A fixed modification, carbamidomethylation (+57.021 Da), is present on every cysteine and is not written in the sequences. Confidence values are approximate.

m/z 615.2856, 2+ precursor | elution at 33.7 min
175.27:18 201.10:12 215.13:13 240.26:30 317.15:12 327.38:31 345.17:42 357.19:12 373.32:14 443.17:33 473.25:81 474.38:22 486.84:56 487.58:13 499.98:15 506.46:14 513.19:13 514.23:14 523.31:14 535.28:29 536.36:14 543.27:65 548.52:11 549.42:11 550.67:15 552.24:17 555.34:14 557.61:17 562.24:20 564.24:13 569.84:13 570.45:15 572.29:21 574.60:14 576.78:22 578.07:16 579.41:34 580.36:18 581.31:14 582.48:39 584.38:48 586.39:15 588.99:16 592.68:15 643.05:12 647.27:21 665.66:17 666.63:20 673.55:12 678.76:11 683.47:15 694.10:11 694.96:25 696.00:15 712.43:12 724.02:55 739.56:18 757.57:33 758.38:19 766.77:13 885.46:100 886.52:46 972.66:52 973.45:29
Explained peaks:
y4: 473.25
y6: 673.55
y8: 885.46
y8++: 443.17
y9: 972.66
y9++: 486.84
y10++: 543.27
b4: 345.17
b8: 757.57
b3-H2O: 240.26
a4: 317.15
y4 M+1: 474.38
b8 M+1: 758.38
y8 M+1: 886.52
Sequence: GSISPDAEPNDK (high)
Molecular formula: C50H80N14O22; Theoretical neutral mass: 1228.5572 Da; Error: -0.4 ppm; Share of listed intensity explained: 40%; Cleavages seen: 5 of 11; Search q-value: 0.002; Taxon: Homo sapiens; Neutral mass: 1228.557 Da; Order not shown by the fragments: G1-S2, P5-D6, A7-E8, P9-K12

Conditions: Species: Homo sapiens. Conditions of this sample: strain: 38HK (HPV38 E6/E7-transformed keratinocytes); material: nuclear protein extract; extract: tandem affinity purification (IgG then calmodulin). Digestion: trypsin. The measurements used LTQ Orbitrap Elite as the mass spectrometer and CID for fragmentation. Low-resolution MS/MS; allow 0.5 m/z on fragment masses.